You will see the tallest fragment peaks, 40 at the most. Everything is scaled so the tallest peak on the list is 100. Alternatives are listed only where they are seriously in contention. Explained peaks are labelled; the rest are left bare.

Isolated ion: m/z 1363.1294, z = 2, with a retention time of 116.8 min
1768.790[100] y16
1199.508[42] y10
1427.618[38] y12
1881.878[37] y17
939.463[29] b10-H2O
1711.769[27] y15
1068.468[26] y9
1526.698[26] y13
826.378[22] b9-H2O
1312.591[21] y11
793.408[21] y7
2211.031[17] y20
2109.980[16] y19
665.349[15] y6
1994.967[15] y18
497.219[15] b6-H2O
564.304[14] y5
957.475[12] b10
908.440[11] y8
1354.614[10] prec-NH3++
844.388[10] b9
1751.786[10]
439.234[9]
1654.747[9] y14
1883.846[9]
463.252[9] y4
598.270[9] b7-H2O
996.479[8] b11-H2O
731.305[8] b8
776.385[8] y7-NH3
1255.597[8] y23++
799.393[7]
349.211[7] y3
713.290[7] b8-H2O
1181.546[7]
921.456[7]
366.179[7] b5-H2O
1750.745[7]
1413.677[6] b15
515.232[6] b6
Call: GTGPAMTDLLGGQVDIMC(cam)DQTTNTTK
Posterior probability: 0.99
Alternative assignments: none found
Monoisotopic mass: 2724.2405 Da
Error: +1.4 ppm
Share of listed intensity explained: 92%
Cleavages seen: 19 of 25
Neutral mass: 2724.244 Da
Order not shown by the fragments: G1-G3, P4-M6, T24-K26

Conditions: The protease used was trypsin. The mass spectrometer was Q Exactive.